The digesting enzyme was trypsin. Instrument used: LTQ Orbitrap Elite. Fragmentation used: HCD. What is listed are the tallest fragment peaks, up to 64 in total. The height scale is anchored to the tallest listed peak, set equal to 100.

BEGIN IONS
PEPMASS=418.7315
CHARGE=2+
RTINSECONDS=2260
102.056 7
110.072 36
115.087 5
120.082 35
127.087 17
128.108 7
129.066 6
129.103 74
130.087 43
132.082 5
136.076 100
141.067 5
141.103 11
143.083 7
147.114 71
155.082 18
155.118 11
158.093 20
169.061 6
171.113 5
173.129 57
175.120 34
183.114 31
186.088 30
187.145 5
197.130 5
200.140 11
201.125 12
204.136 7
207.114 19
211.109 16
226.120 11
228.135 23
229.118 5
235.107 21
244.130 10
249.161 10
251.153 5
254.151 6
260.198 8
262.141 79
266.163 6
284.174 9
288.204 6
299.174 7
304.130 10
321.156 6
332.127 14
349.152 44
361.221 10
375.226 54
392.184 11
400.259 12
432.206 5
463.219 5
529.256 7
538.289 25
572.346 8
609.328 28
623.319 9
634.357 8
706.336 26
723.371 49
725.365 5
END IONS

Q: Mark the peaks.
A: 129.103 y1-H2O; 130.087 y1-NH3; 136.076 immonium Y; 147.114 y1; 158.093 int NA-CO; 186.088 int NA; 200.140 a2; 201.125 int LD-CO; 207.114 int AY-CO; 211.109 b2-NH3; 228.135 b2; 229.118 int LD; 235.107 int AY; 244.130 y2-H2O; 262.141 y2; 299.174 b3; 349.152 int NAY; 375.226 y3; 392.184 int YLD; 463.219 int AYLD; 538.289 y4; 609.328 y5; 723.371 y6

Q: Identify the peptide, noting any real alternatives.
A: INAYLDK - 98%

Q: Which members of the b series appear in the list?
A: b2 and b3.

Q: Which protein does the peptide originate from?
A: Hgt2p (HGT2, Q59VZ0), residues 16 to 22; it is shared, with other genes numbering 1.

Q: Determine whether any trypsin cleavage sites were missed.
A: It has none.

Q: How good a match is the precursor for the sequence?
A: The error is +5.3 ppm relative to the theoretical m/z of 418.7293.